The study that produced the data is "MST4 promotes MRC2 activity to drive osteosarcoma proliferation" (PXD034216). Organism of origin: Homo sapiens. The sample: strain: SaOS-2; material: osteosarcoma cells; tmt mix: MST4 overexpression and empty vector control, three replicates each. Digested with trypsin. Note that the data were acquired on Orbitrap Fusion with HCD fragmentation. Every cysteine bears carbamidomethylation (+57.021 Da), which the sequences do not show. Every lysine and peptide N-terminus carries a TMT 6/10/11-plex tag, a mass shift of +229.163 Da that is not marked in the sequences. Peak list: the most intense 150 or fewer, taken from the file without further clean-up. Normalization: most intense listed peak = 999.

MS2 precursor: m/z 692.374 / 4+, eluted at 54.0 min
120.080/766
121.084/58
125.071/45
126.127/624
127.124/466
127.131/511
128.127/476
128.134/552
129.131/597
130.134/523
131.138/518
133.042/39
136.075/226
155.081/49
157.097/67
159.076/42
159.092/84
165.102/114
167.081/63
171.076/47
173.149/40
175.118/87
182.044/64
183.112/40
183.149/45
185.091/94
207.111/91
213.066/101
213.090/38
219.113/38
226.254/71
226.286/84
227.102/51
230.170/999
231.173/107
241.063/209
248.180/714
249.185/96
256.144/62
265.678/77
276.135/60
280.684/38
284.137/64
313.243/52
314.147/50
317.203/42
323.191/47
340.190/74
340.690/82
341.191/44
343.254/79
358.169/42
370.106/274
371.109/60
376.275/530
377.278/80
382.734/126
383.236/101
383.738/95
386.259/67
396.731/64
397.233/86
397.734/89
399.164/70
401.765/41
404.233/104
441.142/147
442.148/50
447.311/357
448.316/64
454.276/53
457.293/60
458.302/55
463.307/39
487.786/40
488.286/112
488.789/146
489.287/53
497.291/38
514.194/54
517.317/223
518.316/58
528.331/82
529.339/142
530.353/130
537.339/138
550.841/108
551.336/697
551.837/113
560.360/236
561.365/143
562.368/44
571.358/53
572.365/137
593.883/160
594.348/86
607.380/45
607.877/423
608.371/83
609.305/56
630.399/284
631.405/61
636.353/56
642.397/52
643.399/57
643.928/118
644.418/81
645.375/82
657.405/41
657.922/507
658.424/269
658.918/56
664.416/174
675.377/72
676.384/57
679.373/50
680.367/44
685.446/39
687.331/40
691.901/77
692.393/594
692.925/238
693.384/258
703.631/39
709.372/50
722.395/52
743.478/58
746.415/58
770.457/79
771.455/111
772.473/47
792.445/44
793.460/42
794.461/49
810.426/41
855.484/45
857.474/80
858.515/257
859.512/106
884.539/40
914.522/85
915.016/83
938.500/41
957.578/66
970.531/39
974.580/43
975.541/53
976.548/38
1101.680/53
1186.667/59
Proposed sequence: SSILLDVKPWDDETDM(+15.99)AK
Confidence: very strong, 99%
Not ruled out: none
Modifications: oxidation on M16
Elemental formula: C114[13C]12H203N24[15N]3O39S
Monoisotopic mass: 2765.4766 Da
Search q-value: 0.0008
Taxon: Homo sapiens
Observed mass: 2765.467 Da
Residues the ladder does not order: P9-D12
Ions assigned: y1 (376.275), y2 (447.311), y3 (594.348), y4 (709.372), y5 (810.426), b1 (317.203), b2 (404.233), b3 (517.317), b4 (630.399), b5 (743.478), b6 (858.515), b7 (957.578), b8²⁺ (657.922), b12²⁺ (914.522), y3-CH4SO (530.353), y4-CH4SO (645.375), b13-NH3²⁺ (970.531), int PWD (399.164), int PWDD (514.194), int LDVK (685.446), Imm-W (159.092), tag ion (230.170), tag reporter (126.127), tag reporter (127.124), tag reporter (127.131), tag reporter (128.127), tag reporter (128.134), tag reporter (129.131), tag reporter (130.134), tag reporter (131.138), tag ion M+1 (231.173), y1 M+1 (377.278), y2 M+1 (448.316), b3 M+1 (518.316), b4 M+1 (631.405), b8²⁺ M+1 (658.424), b6 M+1 (859.512), b12²⁺ M+1 (915.016)